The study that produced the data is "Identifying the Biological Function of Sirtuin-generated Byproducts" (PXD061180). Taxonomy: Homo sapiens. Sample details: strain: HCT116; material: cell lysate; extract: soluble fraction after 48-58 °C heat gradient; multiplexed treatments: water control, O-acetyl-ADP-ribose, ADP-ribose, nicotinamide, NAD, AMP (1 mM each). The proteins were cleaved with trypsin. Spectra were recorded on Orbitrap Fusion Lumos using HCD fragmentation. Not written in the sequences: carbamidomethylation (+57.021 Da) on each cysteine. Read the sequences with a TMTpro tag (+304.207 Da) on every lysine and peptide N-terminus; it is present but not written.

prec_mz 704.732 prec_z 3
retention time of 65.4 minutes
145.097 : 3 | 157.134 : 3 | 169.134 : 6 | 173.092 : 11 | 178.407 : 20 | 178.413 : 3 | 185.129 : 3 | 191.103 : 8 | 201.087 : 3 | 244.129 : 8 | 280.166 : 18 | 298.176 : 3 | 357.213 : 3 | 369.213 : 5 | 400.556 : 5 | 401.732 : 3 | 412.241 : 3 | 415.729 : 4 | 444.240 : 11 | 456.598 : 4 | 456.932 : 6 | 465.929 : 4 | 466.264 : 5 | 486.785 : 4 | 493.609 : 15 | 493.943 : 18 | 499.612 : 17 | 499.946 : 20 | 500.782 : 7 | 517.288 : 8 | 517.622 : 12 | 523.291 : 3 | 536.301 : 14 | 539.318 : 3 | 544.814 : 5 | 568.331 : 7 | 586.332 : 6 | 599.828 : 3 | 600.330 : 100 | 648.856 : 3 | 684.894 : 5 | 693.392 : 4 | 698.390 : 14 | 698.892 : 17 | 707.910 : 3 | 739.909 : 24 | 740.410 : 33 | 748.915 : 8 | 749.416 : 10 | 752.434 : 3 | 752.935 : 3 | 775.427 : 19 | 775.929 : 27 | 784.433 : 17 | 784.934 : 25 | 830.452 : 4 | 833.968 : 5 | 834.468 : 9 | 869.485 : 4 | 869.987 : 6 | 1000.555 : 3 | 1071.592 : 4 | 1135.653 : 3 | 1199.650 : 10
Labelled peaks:
y2 +TA	191.103
b3 +M[+15.9949]QL	693.392
b4 +H	830.452
b4(2+)	415.729
b5(2+) +G	444.240
b6 +I	1000.555
b6(2+)	500.782
b7 +A	1071.592
b7(2+)	536.301
b8 +Q	1199.650
b8(2+)	600.330
b9(2+) +P	648.856
b10(2+) +V	698.390
b11(2+) +T	748.915
b12(2+) +A	784.433
b13(2+) +V	833.968
b14(2+) +A	869.485
y2-H2O	173.092
y3-H2O	244.129
y4-H2O	357.213
b8-CH4SO	1135.653
b11-H2O(2+)	739.909
b12-H2O(2+)	775.427
int(IA-CO)	157.134
int(IA)	185.129
int(PVT-H2O)	280.166
int(PVT)	298.176
int(PVTA)	369.213
int(PVTAVA)	539.318
b10(2+) isotope	698.892
b11-H2O(2+) isotope	740.410
b11(2+) isotope	749.416
b12-H2O(2+) isotope	775.929
b12(2+) isotope	784.934
b13(2+) isotope	834.468
b14(2+) isotope	869.987
Call: M[+15.9949]QLHGIAQPVTAVALATA
Confidence: high
Modifications: oxidation on M1
Chemical formula: C87[13C]7H159N23[15N]2O27S
Protein: GA-binding protein alpha chain (GABPA, Q06546)
Residues: 429-446
Organism: Homo sapiens
Observed mass: 2111.174 Da
Specificity: one end was not made by the enzyme
Order not shown by the fragments: M1-L3, L15-A16, T17-A18